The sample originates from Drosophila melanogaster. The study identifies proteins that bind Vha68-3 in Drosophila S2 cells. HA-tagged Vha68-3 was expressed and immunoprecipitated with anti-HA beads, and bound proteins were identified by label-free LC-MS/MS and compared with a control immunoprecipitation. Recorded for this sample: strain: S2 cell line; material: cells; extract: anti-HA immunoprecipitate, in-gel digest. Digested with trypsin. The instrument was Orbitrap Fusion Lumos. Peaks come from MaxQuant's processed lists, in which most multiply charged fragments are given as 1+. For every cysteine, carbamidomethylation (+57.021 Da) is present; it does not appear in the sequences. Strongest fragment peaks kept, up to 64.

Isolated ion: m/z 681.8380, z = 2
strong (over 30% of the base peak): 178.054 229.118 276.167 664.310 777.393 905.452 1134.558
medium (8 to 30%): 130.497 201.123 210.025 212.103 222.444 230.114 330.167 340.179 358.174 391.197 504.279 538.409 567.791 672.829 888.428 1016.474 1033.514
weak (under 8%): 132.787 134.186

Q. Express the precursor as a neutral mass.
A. Subtract 1.00728 from the m/z and multiply the result by 2: 1361.661 Da.

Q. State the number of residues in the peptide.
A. Peptide length = 11 residues.

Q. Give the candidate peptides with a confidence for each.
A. VETQQLCLDTR, 99%

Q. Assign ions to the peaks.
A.
y7 905.452
y9 1134.558
y5 664.310
y6 777.393
y2 276.167
b2 229.118
a2 201.123
y8 1033.514
y3 391.197
y4 504.279
y7-NH3 888.428
b3 330.167
int. TQQ 358.174
int. TQ 230.114
p-H2O^2+ 672.829
int. TQ-H2O 212.103

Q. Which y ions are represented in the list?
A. y2, y3, y4, y5, y6, y7, y8 and y9.

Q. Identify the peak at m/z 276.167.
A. The peak at m/z 276.167 comes from y2, that is, the last 2 residues (TR), charge 1+.